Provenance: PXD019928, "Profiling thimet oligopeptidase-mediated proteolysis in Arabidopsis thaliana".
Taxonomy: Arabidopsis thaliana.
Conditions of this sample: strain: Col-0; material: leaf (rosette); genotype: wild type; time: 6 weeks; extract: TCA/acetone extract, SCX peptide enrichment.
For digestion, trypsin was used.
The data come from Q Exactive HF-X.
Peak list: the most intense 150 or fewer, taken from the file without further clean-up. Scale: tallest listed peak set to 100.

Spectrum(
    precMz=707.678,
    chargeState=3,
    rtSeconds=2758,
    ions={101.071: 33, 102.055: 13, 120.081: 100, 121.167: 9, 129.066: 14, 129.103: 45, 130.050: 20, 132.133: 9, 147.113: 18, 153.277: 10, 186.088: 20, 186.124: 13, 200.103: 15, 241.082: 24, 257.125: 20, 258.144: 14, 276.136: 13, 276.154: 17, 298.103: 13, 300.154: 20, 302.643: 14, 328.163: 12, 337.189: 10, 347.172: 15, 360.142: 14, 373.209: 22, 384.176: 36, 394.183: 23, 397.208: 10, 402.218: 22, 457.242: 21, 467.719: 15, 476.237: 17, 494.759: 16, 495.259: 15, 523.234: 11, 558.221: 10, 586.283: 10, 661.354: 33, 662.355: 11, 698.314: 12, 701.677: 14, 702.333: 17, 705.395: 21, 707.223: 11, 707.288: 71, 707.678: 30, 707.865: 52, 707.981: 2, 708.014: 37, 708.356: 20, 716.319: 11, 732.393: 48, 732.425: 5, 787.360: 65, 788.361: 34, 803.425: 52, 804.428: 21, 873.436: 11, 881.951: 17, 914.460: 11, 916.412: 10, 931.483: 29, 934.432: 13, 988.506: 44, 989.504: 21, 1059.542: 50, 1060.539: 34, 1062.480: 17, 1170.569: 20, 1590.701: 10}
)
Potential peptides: {"[Acetyl]-SETNKNAFQAGQAAGKAEEK": 0.99}
Monoisotopic mass: 2120.0134 Da; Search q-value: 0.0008; Protein: Stress-induced protein KIN2 (KIN2, P31169); Residues: 2-21; Species: Arabidopsis thaliana
Interpreted peaks: 101.071: imm Q | 102.055: a1 | 120.081: imm F | 129.066: AG internal | 129.103: y1-18 | 130.050: b1 | 147.113: y1 | 186.088: NA internal | 186.124: GK internal | 200.103: QA internal | 241.082: b2-18 | 257.125: QAG internal | 258.144: y2-18 | 276.136: FQ internal | 276.154: y2 | 328.163: AGQA internal | 347.172: AFQ internal | 360.142: b3 | 394.183: b7^2 | 402.218: y8^2 | 457.242: y9-18^2 | 467.719: b8^2 | 476.237: y4 | 494.759: y10^2 | 495.259: y10^2 M+1 | 523.234: b9-17^2 | 661.354: y6 | 662.355: y6 M+1 | 698.314: b6-18 | 701.677: precursor-18^3 | 707.678: precursor^3 | 708.014: precursor^3 M+1 | 716.319: b6 | 732.393: y7 | 787.360: b7 | 788.361: b7 M+1 | 803.425: y8 | 804.428: y8 M+1 | 914.460: y9-17 | 916.412: b8-18 | 931.483: y9 | 934.432: b8 | 988.506: y10 | 989.504: y10 M+1 | 1059.542: y11 | 1060.539: y11 M+1 | 1062.480: b9 | 1170.569: y12-17